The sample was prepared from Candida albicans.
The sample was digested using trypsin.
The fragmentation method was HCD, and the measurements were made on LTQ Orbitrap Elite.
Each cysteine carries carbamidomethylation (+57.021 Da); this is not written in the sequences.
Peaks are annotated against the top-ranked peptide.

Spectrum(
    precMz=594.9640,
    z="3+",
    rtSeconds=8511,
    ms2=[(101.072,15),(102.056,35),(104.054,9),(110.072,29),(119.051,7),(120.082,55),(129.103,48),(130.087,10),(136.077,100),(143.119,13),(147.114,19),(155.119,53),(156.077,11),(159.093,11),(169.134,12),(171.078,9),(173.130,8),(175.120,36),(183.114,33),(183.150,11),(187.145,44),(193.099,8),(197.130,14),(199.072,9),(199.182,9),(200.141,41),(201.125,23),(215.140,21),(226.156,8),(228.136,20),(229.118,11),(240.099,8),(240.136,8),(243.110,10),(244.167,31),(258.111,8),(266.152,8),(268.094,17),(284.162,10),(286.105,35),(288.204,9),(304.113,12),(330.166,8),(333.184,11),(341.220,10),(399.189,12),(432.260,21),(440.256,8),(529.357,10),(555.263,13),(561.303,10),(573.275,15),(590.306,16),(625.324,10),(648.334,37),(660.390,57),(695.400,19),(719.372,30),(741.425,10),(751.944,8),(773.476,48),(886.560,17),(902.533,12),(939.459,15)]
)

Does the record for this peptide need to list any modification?
No modification to report.

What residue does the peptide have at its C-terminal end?
The residue is arginine (R).

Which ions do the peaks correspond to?
102.06 imm E, 104.05 imm M, 136.08 imm Y, 175.12 y(1), 200.14 a(2), 228.14 b(2), 240.10 internal AEG-H2O, 258.11 internal AEG, 341.22 b(3), 432.26 y(4), 561.30 y(5), 648.33 y(6), 719.37 y(7), 939.46 y(9)

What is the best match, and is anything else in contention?
NLLTAMAEGYASEVSAR (confidence 0.99)

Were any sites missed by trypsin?
None present.

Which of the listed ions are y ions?
y1, y4, y5, y6, y7 and y9.

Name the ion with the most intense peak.
What appears at m/z 136.077 is imm Y, namely the immonium ion of tyrosine.

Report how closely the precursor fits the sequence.
Referenced to the computed m/z of 594.9612, the error is +4.7 ppm.